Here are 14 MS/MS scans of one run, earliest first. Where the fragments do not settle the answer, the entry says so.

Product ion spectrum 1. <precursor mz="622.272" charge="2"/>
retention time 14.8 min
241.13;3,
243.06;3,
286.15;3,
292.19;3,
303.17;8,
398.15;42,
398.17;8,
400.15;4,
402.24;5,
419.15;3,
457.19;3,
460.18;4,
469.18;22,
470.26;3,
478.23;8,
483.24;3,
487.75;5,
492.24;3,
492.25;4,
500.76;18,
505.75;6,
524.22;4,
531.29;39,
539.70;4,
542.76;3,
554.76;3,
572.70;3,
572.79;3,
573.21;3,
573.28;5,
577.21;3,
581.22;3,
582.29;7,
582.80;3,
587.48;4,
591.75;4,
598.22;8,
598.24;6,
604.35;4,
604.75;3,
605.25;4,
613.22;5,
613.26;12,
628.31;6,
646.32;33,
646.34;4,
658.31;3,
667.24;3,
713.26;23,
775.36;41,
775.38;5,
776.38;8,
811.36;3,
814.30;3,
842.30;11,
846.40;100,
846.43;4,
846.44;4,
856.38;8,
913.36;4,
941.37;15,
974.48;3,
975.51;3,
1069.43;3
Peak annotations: y2 at 303.17, y3 at 402.24, y4 at 531.29, b6 at 713.26, b7 at 842.30, b8 at 941.37, b9 at 1069.43, y2-NH3 at 286.15, parent-H3PO4++ at 573.28, parent-H2O++ at 613.26, IEVQ internal at 470.26
Matches:
1. ET[Phospho]MGTIEVQR, 55%
2. ETMGT[Phospho]IEVQR, 35%
Same sequence; the site is what is uncertain.

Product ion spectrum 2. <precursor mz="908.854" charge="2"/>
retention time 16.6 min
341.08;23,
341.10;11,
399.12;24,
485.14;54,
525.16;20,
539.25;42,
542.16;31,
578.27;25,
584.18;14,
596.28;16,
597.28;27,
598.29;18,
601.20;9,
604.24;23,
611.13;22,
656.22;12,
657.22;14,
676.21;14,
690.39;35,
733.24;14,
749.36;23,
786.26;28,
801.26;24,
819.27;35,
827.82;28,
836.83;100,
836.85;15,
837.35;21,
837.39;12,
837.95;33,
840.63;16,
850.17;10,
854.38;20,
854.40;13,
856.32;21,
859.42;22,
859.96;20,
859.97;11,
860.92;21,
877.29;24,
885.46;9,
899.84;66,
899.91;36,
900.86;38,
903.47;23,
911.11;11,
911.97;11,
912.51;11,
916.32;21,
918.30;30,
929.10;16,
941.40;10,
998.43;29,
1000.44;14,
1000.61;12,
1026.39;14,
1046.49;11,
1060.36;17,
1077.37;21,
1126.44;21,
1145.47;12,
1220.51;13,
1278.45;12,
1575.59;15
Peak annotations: y5 at 539.25, y6 at 596.28, y10 at 854.38, y11 at 941.40, y12 at 998.43, y17 at 1575.59, y18++ at 836.83, b4 at 485.14, b5 at 542.16, b7 at 656.22, b8 at 819.27, b12 at 1077.37, b15 at 1278.45, y6-H2O at 578.27, y10-NH3 at 837.35, y18-H2O++ at 827.82, b8-H2O at 801.26, parent-H2O++ at 899.84
Matches:
1. GSPY[Phospho]GGGYGSGGGSGGYGSR, 85%
2. GSPYGGGY[Phospho]GSGGGSGGYGSR, 10%
Same sequence; the site is what is uncertain.
Share of listed intensity explained: 40%
Peptide ends: one end was not made by the enzyme

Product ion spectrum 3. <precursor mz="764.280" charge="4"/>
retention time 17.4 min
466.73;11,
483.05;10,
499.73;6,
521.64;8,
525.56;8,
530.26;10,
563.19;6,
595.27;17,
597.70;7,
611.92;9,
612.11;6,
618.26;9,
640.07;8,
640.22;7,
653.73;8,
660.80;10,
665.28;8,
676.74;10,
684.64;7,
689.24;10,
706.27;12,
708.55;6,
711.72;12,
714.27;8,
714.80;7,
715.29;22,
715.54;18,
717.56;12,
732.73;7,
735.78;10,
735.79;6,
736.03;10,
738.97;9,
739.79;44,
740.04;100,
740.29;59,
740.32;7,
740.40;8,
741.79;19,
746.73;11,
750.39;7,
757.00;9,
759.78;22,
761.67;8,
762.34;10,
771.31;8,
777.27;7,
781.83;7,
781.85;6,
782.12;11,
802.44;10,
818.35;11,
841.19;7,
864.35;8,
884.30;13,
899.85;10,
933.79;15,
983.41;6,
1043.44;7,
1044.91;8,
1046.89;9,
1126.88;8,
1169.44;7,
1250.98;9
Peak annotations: no assignments
Matches: unknown

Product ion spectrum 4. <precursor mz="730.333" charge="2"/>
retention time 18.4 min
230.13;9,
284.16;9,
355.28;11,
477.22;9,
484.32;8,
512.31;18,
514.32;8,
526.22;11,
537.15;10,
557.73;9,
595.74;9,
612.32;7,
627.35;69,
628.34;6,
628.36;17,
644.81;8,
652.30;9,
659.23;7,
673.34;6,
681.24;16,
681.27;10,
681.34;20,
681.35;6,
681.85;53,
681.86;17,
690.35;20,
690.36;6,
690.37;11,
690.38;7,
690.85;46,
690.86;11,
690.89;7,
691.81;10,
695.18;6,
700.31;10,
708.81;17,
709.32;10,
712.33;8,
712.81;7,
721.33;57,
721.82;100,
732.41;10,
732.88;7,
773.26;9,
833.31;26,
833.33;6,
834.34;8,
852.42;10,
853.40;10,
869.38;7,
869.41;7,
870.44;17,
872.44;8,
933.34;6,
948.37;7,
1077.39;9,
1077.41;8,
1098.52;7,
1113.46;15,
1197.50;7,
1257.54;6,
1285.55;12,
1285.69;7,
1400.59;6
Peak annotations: y6 at 833.31, y8 at 1077.39, y9++ at 595.74, b4 at 512.31, b5 at 627.35, b7 at 870.44, b8 at 1113.46, b10 at 1285.55, b7-H2O at 852.42, b7-NH3 at 853.40, b9-NH3 at 1197.50, a3 at 355.28, a4 at 484.32, a10 at 1257.54, parent-H3PO4++ at 681.34, parent-H2O++ at 721.33, parent-NH3++ at 721.82
Matches:
1. RLIEDNEY[Phospho]TAR, 98%
Share of listed intensity explained: 44%
Peptide ends: one end was not made by the enzyme

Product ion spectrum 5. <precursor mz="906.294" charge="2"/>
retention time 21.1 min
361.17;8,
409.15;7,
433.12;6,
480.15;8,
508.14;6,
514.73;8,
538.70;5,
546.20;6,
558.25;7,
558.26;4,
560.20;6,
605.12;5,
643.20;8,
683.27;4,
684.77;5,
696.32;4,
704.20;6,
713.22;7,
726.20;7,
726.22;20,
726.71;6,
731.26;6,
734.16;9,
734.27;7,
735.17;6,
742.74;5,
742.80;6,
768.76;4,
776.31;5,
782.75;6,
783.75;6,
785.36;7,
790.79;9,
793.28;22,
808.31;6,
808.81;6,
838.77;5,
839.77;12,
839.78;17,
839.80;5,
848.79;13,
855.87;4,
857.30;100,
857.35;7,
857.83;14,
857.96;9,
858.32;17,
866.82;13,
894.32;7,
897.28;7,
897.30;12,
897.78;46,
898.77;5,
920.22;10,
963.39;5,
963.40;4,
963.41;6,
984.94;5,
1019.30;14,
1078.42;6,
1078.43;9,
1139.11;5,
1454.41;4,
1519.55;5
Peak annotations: y3 at 361.17, y7 at 793.28, y9 at 963.40, y10 at 1078.42, b4 at 605.12, b5 at 734.16, b7 at 920.22, b8 at 1019.30, b12++ at 726.22, b13++ at 782.75, b14++ at 839.77, y6-H3PO4 at 558.26, b14-H3PO4++ at 790.79, parent-H3PO4++ at 857.30, parent-H2O++ at 897.28, parent-NH3++ at 897.78, S[Phospho]GAL internal at 409.15, HS[Phospho]GA internal at 433.12
Matches:
1. HGS[Phospho]Y[Phospho]EDAVHS[Phospho]GALND, 95%
Share of listed intensity explained: 48%

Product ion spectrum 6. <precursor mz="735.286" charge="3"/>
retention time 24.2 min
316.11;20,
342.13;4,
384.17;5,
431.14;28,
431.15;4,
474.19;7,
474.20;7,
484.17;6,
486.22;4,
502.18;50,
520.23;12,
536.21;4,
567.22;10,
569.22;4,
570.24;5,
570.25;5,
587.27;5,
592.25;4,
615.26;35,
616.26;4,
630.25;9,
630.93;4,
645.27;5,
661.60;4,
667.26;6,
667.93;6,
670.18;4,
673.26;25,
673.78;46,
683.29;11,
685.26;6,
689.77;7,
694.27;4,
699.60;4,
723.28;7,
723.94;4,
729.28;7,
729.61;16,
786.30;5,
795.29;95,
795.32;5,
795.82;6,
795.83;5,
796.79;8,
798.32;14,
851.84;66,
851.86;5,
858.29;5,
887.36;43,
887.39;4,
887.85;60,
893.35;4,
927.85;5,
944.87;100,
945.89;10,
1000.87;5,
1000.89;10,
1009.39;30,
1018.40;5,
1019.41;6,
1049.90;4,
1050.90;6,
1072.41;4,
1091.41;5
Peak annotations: y4 at 520.23, y5 at 683.29, y6 at 798.32, y8 at 1018.40, y9++ at 567.22, y10++ at 645.27, y11++ at 673.78, y12++ at 795.29, y13++ at 851.84, y14++ at 887.36, y15++ at 944.87, y15+++ at 630.25, y16++ at 1009.39, y16+++ at 673.26, b3 at 316.11, b4 at 431.14, b5 at 502.18, b6 at 615.26, b7 at 858.29, b9++ at 536.21, y12-H2O++ at 786.30, y16-NH3++ at 1000.87, b5-H2O at 484.17, a5 at 474.19, a6 at 587.27, parent-H2O+++ at 729.28, parent-NH3+++ at 729.61, y14++ 13C at 887.85, y8 13C at 1019.41
Matches:
1. DAEDAIY[Phospho]GRN[Deamidated]GYDYGQC[Carbamidomethyl]R, 90%
Share of listed intensity explained: 80%

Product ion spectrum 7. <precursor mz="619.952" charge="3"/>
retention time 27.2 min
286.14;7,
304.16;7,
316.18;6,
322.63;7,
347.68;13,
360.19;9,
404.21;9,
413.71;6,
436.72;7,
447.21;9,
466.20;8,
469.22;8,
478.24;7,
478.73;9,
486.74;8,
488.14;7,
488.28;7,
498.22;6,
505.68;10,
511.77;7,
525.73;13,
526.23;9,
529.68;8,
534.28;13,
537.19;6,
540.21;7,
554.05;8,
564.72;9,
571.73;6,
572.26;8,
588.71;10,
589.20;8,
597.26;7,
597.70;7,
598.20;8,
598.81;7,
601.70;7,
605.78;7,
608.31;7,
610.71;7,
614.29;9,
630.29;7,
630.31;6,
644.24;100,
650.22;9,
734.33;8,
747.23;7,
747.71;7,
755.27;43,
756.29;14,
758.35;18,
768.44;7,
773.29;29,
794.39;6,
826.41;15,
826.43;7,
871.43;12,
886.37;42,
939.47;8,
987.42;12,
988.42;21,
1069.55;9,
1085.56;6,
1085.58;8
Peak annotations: y2 at 304.16, y4 at 644.24, y4++ at 322.63, y5 at 773.29, y6 at 886.37, y7 at 987.42, b5 at 630.29, b6 at 758.35, b7 at 871.43, b8++ at 486.74, b9 at 1085.56, y5-H2O at 755.27, y9-H2O++ at 605.78, y11-H2O++ at 734.33, b9-H2O++ at 534.28, b10-H2O++ at 598.81, parent-NH3+++ at 614.29
Matches:
1. M[Oxidation]KPQEQLTLEPY[Phospho]ER, 99%
Share of listed intensity explained: 46%
Peptide ends: one end was not made by the enzyme

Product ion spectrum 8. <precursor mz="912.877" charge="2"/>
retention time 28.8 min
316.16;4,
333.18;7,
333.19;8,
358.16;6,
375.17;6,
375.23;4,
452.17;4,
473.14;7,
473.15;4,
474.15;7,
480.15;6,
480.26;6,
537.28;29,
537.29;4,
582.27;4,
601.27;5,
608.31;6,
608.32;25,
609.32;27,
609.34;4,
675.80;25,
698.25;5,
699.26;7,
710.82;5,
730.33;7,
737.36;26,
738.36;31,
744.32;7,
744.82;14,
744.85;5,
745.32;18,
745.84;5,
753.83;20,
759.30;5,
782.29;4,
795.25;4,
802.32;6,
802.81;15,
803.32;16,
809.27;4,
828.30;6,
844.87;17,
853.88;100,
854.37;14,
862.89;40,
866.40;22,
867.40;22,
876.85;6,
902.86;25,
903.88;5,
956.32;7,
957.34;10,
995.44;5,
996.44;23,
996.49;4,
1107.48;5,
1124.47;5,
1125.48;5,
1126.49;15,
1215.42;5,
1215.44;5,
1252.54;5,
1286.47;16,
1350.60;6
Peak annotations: y7 at 699.26, b8 at 730.33, b14 at 1126.49, y7-H3PO4 at 601.27, y19-NH3++ at 803.32, parent-H2O++ at 903.88
Matches:
1. MAERGGAGGGPGGAGGGS[Phospho]GQ[Deamidated]R, 50%
2. MAERGGAGGGPGGAGGGS[Phospho]GQR with an M+1 precursor, 5%
The 1 Da shift has two readings: isotope or deamidation.

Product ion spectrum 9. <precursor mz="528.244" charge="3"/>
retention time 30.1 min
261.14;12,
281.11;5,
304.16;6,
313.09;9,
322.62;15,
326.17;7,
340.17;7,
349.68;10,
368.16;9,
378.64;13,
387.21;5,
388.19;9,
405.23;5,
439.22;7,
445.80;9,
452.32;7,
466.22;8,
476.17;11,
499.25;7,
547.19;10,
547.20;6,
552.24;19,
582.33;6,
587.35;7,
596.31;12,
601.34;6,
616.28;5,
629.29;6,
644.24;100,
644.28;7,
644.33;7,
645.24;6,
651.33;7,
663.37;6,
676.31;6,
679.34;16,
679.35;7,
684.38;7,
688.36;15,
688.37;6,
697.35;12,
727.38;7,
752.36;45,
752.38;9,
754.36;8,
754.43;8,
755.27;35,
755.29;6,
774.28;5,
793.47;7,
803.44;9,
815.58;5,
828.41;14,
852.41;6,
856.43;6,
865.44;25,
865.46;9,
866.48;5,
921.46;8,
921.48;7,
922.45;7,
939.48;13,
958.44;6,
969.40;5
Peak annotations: y2 at 304.16, y3 at 547.19, y4 at 644.24, y4++ at 322.62, b5 at 596.31, b6 at 697.35, b8 at 939.48, y5-H2O at 755.27, y5-NH3++ at 378.64, y7-H2O at 969.40, b6-H2O at 679.34, b8-H2O at 921.46, b8-NH3 at 922.45, QEQL internal at 499.25
Matches:
1. PQEQLTLEPY[Phospho]ER, 80%

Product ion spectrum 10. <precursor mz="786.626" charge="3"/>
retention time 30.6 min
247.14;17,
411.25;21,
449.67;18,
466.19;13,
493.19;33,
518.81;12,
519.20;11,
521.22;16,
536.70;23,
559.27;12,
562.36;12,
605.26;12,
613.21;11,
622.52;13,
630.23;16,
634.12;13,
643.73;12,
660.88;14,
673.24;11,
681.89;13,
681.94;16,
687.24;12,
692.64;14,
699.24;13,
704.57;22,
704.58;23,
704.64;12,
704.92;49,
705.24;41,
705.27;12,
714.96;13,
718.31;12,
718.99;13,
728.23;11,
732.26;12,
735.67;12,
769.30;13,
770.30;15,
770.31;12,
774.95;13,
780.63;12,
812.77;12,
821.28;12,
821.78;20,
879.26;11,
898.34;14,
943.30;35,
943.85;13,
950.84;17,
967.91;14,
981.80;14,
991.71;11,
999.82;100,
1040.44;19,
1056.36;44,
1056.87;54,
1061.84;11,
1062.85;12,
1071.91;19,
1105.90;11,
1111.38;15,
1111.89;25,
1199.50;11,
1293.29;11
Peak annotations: y3 at 411.25, y5 at 769.30, y6 at 898.34, y6++ at 449.67, y7++ at 493.19, y8++ at 536.70, y12++ at 821.28, y14++ at 999.82, y15++ at 1056.36, y16++ at 1105.90, y12-NH3++ at 812.77, parent-H2O+++ at 780.63, y12++ 13C at 821.78
Matches:
1. FVINY[Phospho]DY[Phospho]PNSSEDY[Phospho]VHR, 95%
Share of listed intensity explained: 29%

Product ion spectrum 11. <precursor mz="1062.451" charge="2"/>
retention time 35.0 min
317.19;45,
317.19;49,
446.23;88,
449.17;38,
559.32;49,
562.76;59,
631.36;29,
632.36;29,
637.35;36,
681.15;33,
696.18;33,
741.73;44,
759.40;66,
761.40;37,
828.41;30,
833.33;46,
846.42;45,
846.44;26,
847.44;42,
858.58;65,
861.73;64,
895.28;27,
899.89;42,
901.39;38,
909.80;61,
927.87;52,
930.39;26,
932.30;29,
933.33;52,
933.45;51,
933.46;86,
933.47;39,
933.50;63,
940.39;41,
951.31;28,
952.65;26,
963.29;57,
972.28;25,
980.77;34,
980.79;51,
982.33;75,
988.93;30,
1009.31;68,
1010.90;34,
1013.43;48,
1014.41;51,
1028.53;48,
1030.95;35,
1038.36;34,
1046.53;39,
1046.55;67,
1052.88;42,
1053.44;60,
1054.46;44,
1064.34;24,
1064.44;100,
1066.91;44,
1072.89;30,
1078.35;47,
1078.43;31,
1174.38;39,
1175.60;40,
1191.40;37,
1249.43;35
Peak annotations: y3 at 317.19, y4 at 446.23, y5 at 559.32, y7 at 759.40, y8 at 846.44, y9 at 933.46, y10 at 1046.55, y17++ at 988.93, b4 at 449.17, b8 at 1078.35, y8-H2O at 828.41, y10-H2O at 1028.53, y16-H2O++ at 930.39, b9-NH3 at 1174.38, parent-H2O++ at 1053.44
Matches:
1. M[Oxidation]VSDEY[Phospho]EQLSSEALEAAR, 65%
2. M[Oxidation]VS[Phospho]DEYEQLSSEALEAAR, 30%
Same sequence; the site is what is uncertain.

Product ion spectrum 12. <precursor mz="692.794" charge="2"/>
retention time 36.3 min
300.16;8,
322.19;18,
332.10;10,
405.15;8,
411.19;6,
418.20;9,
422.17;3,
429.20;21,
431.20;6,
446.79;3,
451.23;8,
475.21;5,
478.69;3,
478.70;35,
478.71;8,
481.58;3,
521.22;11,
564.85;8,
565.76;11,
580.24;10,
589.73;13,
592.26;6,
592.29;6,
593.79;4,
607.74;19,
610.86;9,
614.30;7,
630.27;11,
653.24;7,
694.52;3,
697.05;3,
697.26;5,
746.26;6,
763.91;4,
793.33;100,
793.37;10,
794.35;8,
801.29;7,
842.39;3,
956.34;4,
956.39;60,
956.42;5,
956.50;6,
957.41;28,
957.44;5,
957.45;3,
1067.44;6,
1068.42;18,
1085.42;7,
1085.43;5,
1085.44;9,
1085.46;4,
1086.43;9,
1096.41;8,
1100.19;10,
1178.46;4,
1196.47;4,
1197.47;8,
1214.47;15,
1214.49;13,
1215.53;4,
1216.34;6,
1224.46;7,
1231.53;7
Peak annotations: y2 at 322.19, y3 at 451.23, y5 at 793.33, y6 at 956.39, y6++ at 478.70, y7 at 1085.43, y8 at 1214.47, y8++ at 607.74, b3 at 300.16, b4 at 429.20, b5 at 592.26, y7-H2O at 1067.44, y7-NH3 at 1068.42, y8-H2O at 1196.47, y8-NH3 at 1197.47, b4-H2O at 411.19, VEEY internal at 521.22
Matches:
1. AVEEYVY[Phospho]EFR, 98%
Share of listed intensity explained: 51%
Peptide ends: one end was not made by the enzyme

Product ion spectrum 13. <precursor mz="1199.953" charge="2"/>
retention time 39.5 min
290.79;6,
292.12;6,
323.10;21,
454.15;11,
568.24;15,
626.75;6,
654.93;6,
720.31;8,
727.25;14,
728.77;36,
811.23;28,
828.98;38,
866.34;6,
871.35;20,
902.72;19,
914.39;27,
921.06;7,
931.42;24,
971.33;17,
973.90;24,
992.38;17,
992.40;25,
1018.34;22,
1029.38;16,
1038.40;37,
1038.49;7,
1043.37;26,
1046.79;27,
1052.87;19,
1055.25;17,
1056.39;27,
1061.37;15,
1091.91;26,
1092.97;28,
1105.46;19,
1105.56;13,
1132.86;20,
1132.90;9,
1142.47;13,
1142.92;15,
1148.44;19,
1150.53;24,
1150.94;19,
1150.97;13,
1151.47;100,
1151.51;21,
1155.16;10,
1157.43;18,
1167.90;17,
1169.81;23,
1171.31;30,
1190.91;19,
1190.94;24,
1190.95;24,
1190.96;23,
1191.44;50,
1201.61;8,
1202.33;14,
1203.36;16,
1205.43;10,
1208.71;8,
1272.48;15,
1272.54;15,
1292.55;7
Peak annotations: no assignments
Matches: none found

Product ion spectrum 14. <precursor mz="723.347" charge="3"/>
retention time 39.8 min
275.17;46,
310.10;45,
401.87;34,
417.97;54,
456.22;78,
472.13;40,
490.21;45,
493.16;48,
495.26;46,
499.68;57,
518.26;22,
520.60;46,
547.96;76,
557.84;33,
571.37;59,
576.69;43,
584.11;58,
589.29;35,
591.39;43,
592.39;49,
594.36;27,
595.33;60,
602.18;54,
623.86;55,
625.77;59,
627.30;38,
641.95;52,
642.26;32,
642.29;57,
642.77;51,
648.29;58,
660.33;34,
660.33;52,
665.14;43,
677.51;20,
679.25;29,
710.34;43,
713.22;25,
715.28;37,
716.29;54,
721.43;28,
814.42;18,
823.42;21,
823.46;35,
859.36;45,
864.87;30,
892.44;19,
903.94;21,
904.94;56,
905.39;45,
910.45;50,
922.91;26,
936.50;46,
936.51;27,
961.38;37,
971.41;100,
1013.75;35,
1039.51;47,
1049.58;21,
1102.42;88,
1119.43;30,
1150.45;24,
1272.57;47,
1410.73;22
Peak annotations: y2 at 275.17, y4 at 518.26, y5 at 589.29, y6 at 660.33, y9 at 1119.43, y16++ at 922.91, y17++ at 971.41, b6 at 591.39, b9 at 936.51, b10 at 1049.58, y9-NH3 at 1102.42, y12-NH3++ at 716.29
Matches:
1. ILPPAVESELSEY[Phospho]AAQDQK, 75%
2. ILPPAVESELS[Phospho]EYAAQDQK, 20%
Same sequence; the site is what is uncertain.

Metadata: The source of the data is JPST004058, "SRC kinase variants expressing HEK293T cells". The sample is from Homo sapiens. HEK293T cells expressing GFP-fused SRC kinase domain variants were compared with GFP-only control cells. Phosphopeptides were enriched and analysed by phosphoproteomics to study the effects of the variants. Recorded for this sample: strain: HEK293T; material: cell lysate; extract: TiO2 phosphopeptide enrichment. The protease used was trypsin.